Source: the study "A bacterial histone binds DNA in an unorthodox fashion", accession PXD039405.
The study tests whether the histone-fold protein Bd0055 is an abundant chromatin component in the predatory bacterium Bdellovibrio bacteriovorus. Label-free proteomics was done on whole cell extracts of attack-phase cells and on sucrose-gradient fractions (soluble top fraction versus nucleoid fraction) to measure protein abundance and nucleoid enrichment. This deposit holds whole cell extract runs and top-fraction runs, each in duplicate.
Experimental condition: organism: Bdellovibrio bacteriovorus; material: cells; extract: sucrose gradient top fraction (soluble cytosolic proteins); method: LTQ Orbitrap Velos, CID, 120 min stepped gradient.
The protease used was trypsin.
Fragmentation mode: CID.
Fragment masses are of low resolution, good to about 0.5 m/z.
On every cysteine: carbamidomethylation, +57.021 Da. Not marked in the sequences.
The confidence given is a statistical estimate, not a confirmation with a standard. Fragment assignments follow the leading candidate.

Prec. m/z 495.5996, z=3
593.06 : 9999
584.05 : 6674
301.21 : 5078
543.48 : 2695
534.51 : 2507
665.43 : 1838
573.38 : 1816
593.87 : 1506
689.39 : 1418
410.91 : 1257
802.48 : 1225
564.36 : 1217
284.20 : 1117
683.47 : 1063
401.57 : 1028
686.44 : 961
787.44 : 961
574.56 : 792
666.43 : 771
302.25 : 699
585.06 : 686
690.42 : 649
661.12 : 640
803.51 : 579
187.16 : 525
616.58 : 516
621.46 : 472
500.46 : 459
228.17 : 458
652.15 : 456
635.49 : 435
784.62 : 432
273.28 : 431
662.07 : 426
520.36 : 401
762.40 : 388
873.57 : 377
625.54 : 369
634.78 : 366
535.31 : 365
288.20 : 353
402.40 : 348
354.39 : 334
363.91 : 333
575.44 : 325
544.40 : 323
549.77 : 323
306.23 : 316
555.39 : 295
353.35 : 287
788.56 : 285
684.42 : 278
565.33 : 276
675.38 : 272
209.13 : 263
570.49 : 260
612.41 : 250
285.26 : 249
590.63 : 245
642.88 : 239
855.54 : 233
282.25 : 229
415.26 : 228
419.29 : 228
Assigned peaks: 593.06 is y_12++, 584.05 is y_12-H2O++, 301.21 is b_2, 543.48 is y_11++, 534.51 is y_11-H2O++, 665.43 is y_7, 410.91 is b_7++, 802.48 is y_8, 564.36 is y_6, 284.20 is b_2-NH3, 683.47 is b_6, 401.57 is y_8++ or b_7-H2O++, 666.43 is y_7 13C, 803.51 is y_8 13C, 273.28 is a_2, 873.57 is y_9, 288.20 is y_3-NH3, 684.42 is b_6 13C, 565.33 is y_6 13C, 612.41 is b_5
Best match: YHVVLAHTSATSAK [very high]
Calculated monoisotopic mass: 1483.7783 Da
Precursor error: -0.9 ppm
Explained intensity: 64%
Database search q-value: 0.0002
Observed mass: 1483.777 Da
Residues the ladder does not order: Y1-H2, V4-L5, S9-K14